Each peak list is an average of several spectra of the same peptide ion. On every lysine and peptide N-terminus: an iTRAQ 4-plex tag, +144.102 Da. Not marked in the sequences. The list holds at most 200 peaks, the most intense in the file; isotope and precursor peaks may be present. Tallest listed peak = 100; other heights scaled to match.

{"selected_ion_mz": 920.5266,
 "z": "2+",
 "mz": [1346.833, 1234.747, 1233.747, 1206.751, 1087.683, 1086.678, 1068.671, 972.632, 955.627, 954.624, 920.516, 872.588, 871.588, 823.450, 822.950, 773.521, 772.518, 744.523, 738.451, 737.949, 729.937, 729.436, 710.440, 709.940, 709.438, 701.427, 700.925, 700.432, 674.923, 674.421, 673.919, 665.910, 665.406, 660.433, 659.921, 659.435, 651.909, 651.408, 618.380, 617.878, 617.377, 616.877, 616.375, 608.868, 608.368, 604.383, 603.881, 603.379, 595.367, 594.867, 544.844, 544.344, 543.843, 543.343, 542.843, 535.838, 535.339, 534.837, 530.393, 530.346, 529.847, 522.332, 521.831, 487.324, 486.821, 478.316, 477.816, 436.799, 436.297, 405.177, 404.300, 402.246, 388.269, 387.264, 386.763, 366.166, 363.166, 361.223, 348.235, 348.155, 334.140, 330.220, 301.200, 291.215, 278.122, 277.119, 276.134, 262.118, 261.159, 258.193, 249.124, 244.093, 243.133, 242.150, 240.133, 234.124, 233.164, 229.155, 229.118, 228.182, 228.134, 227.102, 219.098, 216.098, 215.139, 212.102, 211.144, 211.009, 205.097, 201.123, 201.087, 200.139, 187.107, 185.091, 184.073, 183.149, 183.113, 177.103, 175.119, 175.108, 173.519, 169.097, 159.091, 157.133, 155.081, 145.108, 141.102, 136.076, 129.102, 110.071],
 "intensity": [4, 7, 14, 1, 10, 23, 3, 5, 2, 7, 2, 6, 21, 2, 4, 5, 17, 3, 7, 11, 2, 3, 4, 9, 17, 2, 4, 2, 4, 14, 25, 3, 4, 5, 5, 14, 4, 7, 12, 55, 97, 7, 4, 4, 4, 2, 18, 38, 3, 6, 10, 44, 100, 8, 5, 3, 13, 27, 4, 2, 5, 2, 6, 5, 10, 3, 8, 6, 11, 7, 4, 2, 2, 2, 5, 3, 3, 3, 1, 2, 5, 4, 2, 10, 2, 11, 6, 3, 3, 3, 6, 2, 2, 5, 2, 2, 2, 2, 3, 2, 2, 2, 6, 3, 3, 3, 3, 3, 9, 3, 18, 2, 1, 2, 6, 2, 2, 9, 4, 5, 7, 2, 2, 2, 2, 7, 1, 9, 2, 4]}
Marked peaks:
- y2, 219.098
- y3, 366.166
- b1, 258.193
- b2, 530.393
- b3, 659.435
- b4, 772.518
- b5, 871.588
- b6, 972.632
- b7, 1086.678
- b7++, 543.843
- b8, 1233.747
- b8++, 617.377
- b9, 1346.833
- b9++, 673.919
- b10++, 709.438
- b11++, 737.949
- y2-H2O, 201.087
- y3-H2O, 348.155
- y4-H2O, 405.177
- b6-H2O, 954.624
- b7-H2O, 1068.671
- b7-H2O++, 534.837
- b8-H2O++, 608.368
- b9-NH3++, 665.406
- b10-H2O++, 700.432
- b10-NH3++, 700.925
- b11-NH3++, 729.436
- a4, 744.523
- p++, 920.516
- int. GF-CO, 177.103
- int. VT-H2O, 183.113
- int. VT, 201.123
- int. GF, 205.097
- int. EI-CO, 215.139
- int. TN, 216.098
- int. FL-CO, 233.164
- int. NF-CO, 234.124
- int. LAG, 242.150
- int. EI, 243.133
- int. FE-CO, 249.124
- int. FL, 261.159
- int. NF, 262.118
- int. AGF, 276.134
- int. FE, 277.119
- int. GFE, 334.140
- int. TNF, 363.166
- int. KE, 402.246
- tag ion, 145.108
- int. FE isotope, 278.122
- b7-H2O++ isotope, 535.339
- b7-H2O++ 2nd isotope, 535.838
- b7++ isotope, 544.344
- b7++ 2nd isotope, 544.844
- b8-H2O++ isotope, 608.868
- b8++ isotope, 617.878
- b8++ 2nd isotope, 618.380
- b3 isotope, 660.433
- b9-NH3++ isotope, 665.910
- b9++ isotope, 674.421
- b9++ 2nd isotope, 674.923
- b10-NH3++ isotope, 701.427
- b10++ isotope, 709.940
- b10++ 2nd isotope, 710.440
- b11-NH3++ isotope, 729.937
- b11++ isotope, 738.451
- b4 isotope, 773.521
- b5 isotope, 872.588
- b6-H2O isotope, 955.627
- b7 isotope, 1087.683
- b8 isotope, 1234.747
Peptide: LKEIVTNFLAGFEA (very high)
Modifications: only the fixed ones
Explained intensity: 73%
Cleavages seen: 12 of 13

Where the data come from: Source species: Plasmodium falciparum. Fragmented using HCD.